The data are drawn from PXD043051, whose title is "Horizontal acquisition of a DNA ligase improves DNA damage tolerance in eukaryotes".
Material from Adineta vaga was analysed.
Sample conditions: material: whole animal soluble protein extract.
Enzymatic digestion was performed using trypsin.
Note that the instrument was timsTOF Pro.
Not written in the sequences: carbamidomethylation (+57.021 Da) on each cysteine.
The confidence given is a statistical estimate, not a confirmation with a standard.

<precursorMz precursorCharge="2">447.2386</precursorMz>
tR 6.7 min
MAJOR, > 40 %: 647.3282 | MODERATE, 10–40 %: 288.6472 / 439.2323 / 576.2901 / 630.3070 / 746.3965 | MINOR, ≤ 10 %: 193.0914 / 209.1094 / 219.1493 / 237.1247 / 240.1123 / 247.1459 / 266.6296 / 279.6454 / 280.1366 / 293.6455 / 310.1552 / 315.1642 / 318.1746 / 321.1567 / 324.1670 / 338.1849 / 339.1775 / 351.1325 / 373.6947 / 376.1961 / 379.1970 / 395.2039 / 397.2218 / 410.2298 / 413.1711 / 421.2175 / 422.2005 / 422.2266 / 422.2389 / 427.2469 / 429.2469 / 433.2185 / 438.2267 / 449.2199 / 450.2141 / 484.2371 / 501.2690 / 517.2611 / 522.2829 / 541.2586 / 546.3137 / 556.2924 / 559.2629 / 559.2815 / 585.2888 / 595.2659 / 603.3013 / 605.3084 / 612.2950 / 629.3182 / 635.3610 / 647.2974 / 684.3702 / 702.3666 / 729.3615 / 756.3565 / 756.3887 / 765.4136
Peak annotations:
y_2 +YR	338.18
y_3 +T	439.23
y_4 +H	576.29
y_4^2+	288.65
y_5 +A	647.33
y_5^2+	324.17
y_6 +V	746.40
y_6^2+	373.69
b_2 +FV	247.15
b_5 +AHT	556.29
y_2-NH3	321.16
y_3-H2O	421.22
y_3-NH3	422.20
y_4-NH3	559.26
y_4-H2O^2+	279.65
y_4-NH3^2+	280.14
y_5-H2O	629.32
y_5-NH3	630.31
y_5-H2O^2+	315.16
y_6-NH3	729.36
a_2	219.15
precursor-H2O^2+	438.23
ID: FVAHTYR
Estimated probability: 0.99
Lower-ranked matches: nothing close
Molecular formula: C42H60N12O10
Monoisotopic mass: 892.4555 Da
Intensity explained: 72%
Cleavages seen: 5 of 6
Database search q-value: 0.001
Measured neutral mass: 892.463 Da
Stretches of unproven order: Y6-R7